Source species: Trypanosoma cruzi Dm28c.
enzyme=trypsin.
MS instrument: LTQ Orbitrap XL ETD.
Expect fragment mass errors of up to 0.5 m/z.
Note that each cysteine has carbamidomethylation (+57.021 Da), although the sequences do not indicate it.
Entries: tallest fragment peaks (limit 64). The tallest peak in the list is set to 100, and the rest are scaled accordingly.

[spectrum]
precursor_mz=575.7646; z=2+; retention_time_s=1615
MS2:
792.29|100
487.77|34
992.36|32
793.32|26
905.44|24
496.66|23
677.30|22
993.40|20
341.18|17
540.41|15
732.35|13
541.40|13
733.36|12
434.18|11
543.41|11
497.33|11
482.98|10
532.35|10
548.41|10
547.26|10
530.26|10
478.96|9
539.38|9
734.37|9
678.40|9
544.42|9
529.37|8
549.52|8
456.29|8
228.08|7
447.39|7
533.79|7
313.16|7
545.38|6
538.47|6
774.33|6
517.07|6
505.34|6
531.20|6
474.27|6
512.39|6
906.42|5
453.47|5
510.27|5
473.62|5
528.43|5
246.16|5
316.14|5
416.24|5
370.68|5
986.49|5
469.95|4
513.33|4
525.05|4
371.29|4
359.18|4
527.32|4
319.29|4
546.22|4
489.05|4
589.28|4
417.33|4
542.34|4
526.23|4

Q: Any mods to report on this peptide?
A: None to report.

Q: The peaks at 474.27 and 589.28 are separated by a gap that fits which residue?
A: The difference is 115.01, which corresponds to aspartate (D), residue mass 115.03.

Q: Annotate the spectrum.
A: {"319.29": "y3", "434.18": "y4", "505.34": "y5", "677.30": "y7", "792.29": "y8", "905.44": "y9", "992.36": "y10", "496.66": "y10(2+)", "532.35": "y11(2+)", "246.16": "b3", "359.18": "b4", "474.27": "b5", "589.28": "b6", "416.24": "y4-H2O", "774.33": "y8-H2O", "487.77": "y10-H2O(2+)", "228.08": "b3-H2O", "341.18": "b4-H2O", "456.29": "b5-H2O", "678.40": "y7 isotope", "793.32": "y8 isotope", "906.42": "y9 isotope", "993.40": "y10 isotope"}

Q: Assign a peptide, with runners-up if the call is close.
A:
* SASIDDGADATK (secure, 99%)

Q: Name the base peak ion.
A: m/z 792.29 is assigned as y8, that is, the last 8 residues (DDGADATK), charge 1+.